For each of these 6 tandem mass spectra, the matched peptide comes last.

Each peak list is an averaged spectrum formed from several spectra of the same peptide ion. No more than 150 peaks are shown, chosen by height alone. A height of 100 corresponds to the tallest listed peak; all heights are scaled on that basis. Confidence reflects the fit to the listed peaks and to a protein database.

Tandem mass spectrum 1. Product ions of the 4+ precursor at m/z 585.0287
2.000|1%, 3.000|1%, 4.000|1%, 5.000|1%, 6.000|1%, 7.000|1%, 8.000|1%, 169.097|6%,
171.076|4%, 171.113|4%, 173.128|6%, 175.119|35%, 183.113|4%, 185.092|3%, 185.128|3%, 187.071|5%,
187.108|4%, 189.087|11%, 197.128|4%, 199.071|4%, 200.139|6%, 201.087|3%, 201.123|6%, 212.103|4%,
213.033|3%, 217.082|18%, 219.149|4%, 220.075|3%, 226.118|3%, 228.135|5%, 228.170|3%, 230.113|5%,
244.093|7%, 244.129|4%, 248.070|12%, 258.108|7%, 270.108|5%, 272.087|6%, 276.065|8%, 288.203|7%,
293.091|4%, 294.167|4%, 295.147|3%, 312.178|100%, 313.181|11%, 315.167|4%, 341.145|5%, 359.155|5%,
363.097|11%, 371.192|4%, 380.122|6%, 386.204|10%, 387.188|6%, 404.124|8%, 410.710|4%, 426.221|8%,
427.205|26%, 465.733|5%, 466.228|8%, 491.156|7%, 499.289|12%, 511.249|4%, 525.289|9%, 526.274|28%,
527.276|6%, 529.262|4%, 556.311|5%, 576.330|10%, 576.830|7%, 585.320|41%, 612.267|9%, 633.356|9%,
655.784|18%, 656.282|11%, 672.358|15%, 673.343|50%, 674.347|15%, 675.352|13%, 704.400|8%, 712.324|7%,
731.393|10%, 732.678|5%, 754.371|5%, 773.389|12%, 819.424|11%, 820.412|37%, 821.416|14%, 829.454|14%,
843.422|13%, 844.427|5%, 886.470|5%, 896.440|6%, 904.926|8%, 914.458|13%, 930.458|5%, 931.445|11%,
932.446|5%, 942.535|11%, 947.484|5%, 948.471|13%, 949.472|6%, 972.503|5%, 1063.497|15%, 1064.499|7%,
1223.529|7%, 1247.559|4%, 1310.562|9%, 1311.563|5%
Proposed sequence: AASEAVKDAALSC[+57.0215]DQFFVN[+0.9840]HR, near certain
Formula: C100H153N29O34S; From protein: Small ribosomal subunit protein uS2 (rpsB, P0A7V0); Order not fixed by the main ion series: A1-S3, A5-V6, K7-A9
Labelled peaks: 171.113 AV internal, 173.128 LS-CO internal, 175.119 y1, 183.113 LS-H2O internal, 185.128 AL internal, 187.071 DA internal, 189.087 SE-CO internal, 199.071 SE-H2O internal, 201.087 EA internal, 201.123 LS internal, 212.103 b3-H2O, 217.082 SE internal, 220.075 SC[+57.0215]-CO internal, 228.170 VK internal, 230.113 b3, 244.093 DQ internal, 244.129 KD internal, 248.070 SC[+57.0215] internal, 258.108 DAA internal, 276.065 C[+57.0215]D internal, 294.167 y2-H2O, 295.147 FF internal, 312.178 y2, 313.181 y2+i, 315.167 KDA internal, 341.145 b4-H2O, 359.155 b4, 363.097 SC[+57.0215]D internal, 371.192 DAAL internal, 386.204 KDAA internal, 387.188 SEAV internal, 404.124 C[+57.0215]DQ internal, 410.710 y6^2, 427.205 y3, 466.228 y7-NH3^2, 491.156 SC[+57.0215]DQ internal, 511.249 b6-H2O, 526.274 y4, 527.276 y4+i, 529.262 b6, 612.267 y9^2, 655.784 y10^2, 656.282 y10^2+i, 673.343 y5, 674.347 y5+i, 675.352 y5+2i, 712.324 y11^2, 754.371 b8-H2O, 820.412 y6, 821.416 y6+i, 843.422 b9, 844.427 b9+i, 886.470 a10, 904.926 y15^2, 914.458 b10, 931.445 y7-NH3, 932.446 y7-NH3+i, 948.471 y7, 949.472 y7+i, 1063.497 y8, 1064.499 y8+i, 1223.529 y9, 1310.562 y10, 1311.563 y10+i

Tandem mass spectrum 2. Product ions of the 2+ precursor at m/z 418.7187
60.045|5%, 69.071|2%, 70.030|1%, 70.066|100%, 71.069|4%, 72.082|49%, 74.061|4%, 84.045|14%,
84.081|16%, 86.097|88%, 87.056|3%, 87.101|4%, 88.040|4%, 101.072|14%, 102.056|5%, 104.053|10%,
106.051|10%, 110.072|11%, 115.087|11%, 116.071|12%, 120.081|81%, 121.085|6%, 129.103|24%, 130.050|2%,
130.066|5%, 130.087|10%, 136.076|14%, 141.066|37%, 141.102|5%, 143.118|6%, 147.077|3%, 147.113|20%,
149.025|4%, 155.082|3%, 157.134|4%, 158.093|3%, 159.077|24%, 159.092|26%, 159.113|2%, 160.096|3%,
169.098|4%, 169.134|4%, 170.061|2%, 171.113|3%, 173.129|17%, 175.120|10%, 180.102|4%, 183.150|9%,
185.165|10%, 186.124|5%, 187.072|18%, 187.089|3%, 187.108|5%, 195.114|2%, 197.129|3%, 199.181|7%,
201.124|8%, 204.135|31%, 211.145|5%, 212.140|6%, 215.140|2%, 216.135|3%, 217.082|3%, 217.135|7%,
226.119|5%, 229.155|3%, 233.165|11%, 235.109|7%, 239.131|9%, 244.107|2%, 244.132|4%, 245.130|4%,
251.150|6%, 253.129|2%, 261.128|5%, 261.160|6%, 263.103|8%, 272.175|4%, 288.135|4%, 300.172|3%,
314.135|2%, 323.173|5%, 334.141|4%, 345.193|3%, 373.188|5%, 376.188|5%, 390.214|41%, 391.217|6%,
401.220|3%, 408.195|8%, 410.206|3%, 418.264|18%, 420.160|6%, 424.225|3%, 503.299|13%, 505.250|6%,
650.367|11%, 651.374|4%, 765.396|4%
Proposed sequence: ADFLWGK, near certain
Formula: C41H57N9O10; From protein: Uncharacterized oxidoreductase YdhV (ydhV, P76192); Order not fixed by the main ion series: none
Labelled peaks: 84.081 imm. K-NH3, 86.097 imm. L/I, 87.101 imm. L/I+i, 88.040 imm. D, 120.081 imm. F, 121.085 imm. F+i, 129.103 y1-H2O, 130.087 y1-NH3, 147.113 y1, 159.077 a2, 159.092 imm. W, 160.096 imm. W+i, 186.124 y2-H2O, 187.072 b2, 187.108 y2-NH3, 204.135 y2, 334.141 b3, 373.188 y3-NH3, 376.188 DFL internal, 390.214 y3, 391.217 y3+i, 410.206 prec-NH3^2, 503.299 y4, 650.367 y5, 651.374 y5+i, 765.396 y6

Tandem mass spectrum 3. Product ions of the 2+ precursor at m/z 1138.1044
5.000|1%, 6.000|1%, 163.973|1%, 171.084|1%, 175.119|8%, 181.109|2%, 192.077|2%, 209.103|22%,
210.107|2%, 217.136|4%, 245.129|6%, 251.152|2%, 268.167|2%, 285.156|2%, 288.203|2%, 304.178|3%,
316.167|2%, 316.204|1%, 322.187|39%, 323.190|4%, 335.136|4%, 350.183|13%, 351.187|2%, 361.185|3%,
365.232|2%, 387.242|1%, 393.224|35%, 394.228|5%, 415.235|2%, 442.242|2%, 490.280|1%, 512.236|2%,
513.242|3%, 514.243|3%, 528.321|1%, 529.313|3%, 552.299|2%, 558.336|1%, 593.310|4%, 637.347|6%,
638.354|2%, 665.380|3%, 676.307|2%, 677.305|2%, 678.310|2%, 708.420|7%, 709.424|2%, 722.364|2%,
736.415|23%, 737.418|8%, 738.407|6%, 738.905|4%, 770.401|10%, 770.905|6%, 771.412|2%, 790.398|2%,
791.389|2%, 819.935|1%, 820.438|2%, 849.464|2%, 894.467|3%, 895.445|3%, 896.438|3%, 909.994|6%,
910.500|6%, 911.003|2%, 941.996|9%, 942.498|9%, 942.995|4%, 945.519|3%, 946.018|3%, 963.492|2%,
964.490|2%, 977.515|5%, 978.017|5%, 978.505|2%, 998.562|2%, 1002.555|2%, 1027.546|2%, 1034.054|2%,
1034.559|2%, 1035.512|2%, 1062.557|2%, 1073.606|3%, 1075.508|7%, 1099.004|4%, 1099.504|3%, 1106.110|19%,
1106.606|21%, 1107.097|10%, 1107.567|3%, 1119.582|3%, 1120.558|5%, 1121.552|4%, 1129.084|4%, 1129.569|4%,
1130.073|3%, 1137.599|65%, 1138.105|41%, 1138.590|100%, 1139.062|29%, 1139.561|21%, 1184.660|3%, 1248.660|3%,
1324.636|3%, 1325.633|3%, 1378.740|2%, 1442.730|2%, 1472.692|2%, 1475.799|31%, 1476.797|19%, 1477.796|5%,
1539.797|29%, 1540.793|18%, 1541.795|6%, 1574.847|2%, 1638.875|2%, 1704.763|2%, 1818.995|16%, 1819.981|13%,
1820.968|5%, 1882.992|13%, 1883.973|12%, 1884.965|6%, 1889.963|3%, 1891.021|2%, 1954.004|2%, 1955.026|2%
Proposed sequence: AHLAPFVPGHSVVQIEGM[+15.9949]LTR, near certain
Formula: C102H163N29O28S; From protein: Glycine dehydrogenase (decarboxylating) (gcvP, P33195); Order not fixed by the main ion series: A1-H2, G9-H10, S11-V12, Q14-E16, G17-T20
Labelled peaks: 175.119 y1, 181.109 a2, 209.103 b2, 210.107 b2+i, 217.136 PF-CO internal, 245.129 PF internal, 251.152 HL internal, 304.178 b3-H2O, 316.167 APF internal, 322.187 b3, 323.190 b3+i, 365.232 a4, 393.224 b4, 394.228 b4+i, 415.235 APFV internal, 490.280 b5, 529.313 y5-CH4SO, 593.310 y5, 637.347 b6, 638.354 b6+i, 708.420 a7, 709.424 a7+i, 736.415 b7, 737.418 b7+i, 738.407 y14-CH4SO^2, 738.905 y14-CH4SO^2+i, 770.401 y14^2, 770.905 y14^2+i, 771.412 y14^2+2i, 819.935 y15^2, 820.438 y15^2+i, 909.994 y17-CH4SO^2, 910.500 y17-CH4SO^2+i, 911.003 y17-CH4SO^2+2i, 941.996 y17^2, 942.498 y17^2+i, 942.995 y17^2+2i, 945.519 y18-CH4SO^2, 946.018 y18-CH4SO^2+i, 963.492 y8, 964.490 y8+i, 977.515 y18^2, 978.017 y18^2+i, 978.505 y18^2+2i, 998.562 y9-CH4SO, 1027.546 b10, 1034.054 y19^2, 1034.559 y19^2+i, 1062.557 y9, 1106.110 prec-CH4SO^2, 1106.606 prec-CH4SO^2+i, 1107.097 prec-CH4SO^2+2i, 1138.105 prec^2, 1138.590 prec^2+i, 1184.660 y11-CH4SO, 1248.660 y11, 1378.740 y13-CH4SO, 1442.730 y13, 1475.799 y14-CH4SO, 1476.797 y14-CH4SO+i, 1477.796 y14-CH4SO+2i, 1539.797 y14, 1540.793 y14+i, 1541.795 y14+2i, 1574.847 y15-CH4SO, 1638.875 y15, 1818.995 y17-CH4SO, 1819.981 y17-CH4SO+i, 1820.968 y17-CH4SO+2i, 1882.992 y17, 1883.973 y17+i, 1884.965 y17+2i, 1954.004 y18, 1955.026 y18+i

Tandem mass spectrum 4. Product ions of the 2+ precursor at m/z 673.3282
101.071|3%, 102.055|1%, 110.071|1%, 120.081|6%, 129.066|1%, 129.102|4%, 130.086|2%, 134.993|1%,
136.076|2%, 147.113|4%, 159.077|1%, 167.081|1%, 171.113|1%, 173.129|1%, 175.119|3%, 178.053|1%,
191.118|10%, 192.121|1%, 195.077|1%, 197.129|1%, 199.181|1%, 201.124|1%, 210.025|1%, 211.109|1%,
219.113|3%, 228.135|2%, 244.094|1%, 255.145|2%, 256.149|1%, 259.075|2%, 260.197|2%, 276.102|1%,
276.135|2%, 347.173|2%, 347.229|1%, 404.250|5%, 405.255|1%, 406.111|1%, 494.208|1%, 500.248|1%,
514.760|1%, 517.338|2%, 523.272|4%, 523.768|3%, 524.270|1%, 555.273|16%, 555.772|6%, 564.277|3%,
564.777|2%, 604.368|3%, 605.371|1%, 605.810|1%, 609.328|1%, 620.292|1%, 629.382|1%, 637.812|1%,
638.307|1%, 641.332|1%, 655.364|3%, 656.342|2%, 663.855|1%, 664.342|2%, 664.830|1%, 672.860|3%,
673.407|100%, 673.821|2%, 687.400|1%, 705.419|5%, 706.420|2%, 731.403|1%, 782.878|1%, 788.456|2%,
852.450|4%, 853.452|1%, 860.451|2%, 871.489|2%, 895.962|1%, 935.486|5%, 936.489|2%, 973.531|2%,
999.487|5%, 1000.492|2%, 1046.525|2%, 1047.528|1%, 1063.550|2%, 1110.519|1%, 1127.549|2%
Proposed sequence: AFQM[+15.9949]M[+15.9949]TSLGSLK, near certain
Formula: C57H96N14O19S2; From protein: Octaprenyl diphosphate synthase (ispB, P0AD57); Order not fixed by the main ion series: none
Labelled peaks: 101.071 imm. Q, 120.081 imm. F, 129.102 y1-H2O, 130.086 y1-NH3, 147.113 y1, 171.113 LG internal, 173.129 SL-CO internal, 191.118 a2, 192.121 a2+i, 201.124 SL internal, 219.113 b2, 260.197 y2, 276.102 QM[+15.9949] internal, 276.135 FQ internal, 347.173 b3, 347.229 y3, 404.250 y4, 405.255 y4+i, 494.208 b4, 500.248 y9^2, 517.338 y5, 555.273 y10-H2O^2, 555.772 y10-H2O^2+i, 564.277 y10^2, 564.777 y10^2+i, 604.368 y6, 605.371 y6+i, 605.810 y11-CH4SO^2, 637.812 y11^2, 638.307 y11^2+i, 641.332 prec-CH4SO^2, 687.400 y7-H2O, 705.419 y7, 706.420 y7+i, 788.456 y8-CH4SO, 852.450 y8, 853.452 y8+i, 935.486 y9-CH4SO, 936.489 y9-CH4SO+i, 999.487 y9, 1000.492 y9+i, 1063.550 y10-CH4SO, 1110.519 y10-NH3, 1127.549 y10

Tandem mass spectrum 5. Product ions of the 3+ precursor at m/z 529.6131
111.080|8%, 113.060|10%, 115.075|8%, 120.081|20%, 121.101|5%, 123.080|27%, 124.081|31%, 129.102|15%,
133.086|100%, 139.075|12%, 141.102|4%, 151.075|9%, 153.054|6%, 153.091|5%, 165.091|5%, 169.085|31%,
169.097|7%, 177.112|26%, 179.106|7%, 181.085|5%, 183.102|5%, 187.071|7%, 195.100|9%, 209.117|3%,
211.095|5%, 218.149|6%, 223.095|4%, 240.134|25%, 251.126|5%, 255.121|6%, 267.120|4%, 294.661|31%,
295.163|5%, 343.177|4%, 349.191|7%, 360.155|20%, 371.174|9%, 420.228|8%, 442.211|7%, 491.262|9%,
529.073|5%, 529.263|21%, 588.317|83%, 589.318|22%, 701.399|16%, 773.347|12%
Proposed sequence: ADNPFDLLLPAAMAK, near certain
Formula: C72H115N17O21S; From protein: Formate channel FocA (focA, P0AC23); Order not fixed by the main ion series: A1-D2, N3-L7, A14-K15
Labelled peaks: 120.081 imm. F, 129.102 y1-H2O, 187.071 b2, 218.149 y2, 240.134 PAA internal, 294.661 y6^2, 295.163 y6^2+i, 349.191 y3, 360.155 PFD internal, 371.174 PAAM internal, 420.228 y4, 442.211 PAAMA internal, 491.262 y5, 588.317 y6, 589.318 y6+i, 701.399 y7, 773.347 b7

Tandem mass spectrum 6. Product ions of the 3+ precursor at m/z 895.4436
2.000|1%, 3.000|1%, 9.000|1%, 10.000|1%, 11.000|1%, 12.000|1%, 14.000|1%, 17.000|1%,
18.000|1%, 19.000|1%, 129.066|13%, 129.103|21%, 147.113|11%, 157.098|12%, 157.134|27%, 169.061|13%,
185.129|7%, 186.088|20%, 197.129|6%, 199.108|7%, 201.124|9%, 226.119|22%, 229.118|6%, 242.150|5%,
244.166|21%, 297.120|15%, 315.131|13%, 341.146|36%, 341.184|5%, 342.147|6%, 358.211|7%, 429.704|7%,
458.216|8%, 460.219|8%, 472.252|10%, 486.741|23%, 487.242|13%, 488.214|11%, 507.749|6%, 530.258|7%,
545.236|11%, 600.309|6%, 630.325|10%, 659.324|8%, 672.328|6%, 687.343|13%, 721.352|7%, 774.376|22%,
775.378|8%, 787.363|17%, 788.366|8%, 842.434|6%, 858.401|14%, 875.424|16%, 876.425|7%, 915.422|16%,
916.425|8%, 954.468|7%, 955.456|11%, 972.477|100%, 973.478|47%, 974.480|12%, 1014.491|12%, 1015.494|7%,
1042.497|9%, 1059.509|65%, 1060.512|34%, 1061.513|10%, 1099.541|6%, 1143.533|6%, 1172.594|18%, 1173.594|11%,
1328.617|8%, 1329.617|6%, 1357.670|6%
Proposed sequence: AIPQDFGIEAGVEGQLSPTSSQNNPK, near certain
Formula: C115H182N32O42; From protein: Fe(3+) dicitrate transport protein FecA (fecA, P13036); Order not fixed by the main ion series: A1-I2, P3-I8, E9-G11, V12-E13, G14-Q15
Labelled peaks: 129.066 AG internal, 129.103 y1-H2O, 147.113 y1, 157.098 GV internal, 157.134 a2, 185.129 b2, 186.088 GQ internal, 199.108 PT internal, 201.124 LS internal, 226.119 PQ internal, 229.118 VE internal, 242.150 QL internal, 244.166 y2, 297.120 EGQ-H2O internal, 315.131 EGQ internal, 341.146 PQD internal, 341.184 y3-NH3, 342.147 PQD internal+i, 358.211 y3, 429.704 y8-NH3^2, 472.252 y4, 486.741 y9^2, 487.242 y9^2+i, 488.214 PQDF internal, 530.258 y10^2, 545.236 PQDFG internal, 600.309 y5, 687.343 y6, 774.376 y7, 775.378 y7+i, 842.434 b8, 858.401 y8-NH3, 875.424 y8, 876.425 y8+i, 955.456 y9-NH3, 972.477 y9, 973.478 y9+i, 974.480 y9+2i, 1059.509 y10, 1060.512 y10+i, 1061.513 y10+2i, 1099.541 b11, 1172.594 y11, 1173.594 y11+i, 1357.670 y13

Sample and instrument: The sample material stems from Escherichia coli. The experiment used HCD for fragmentation.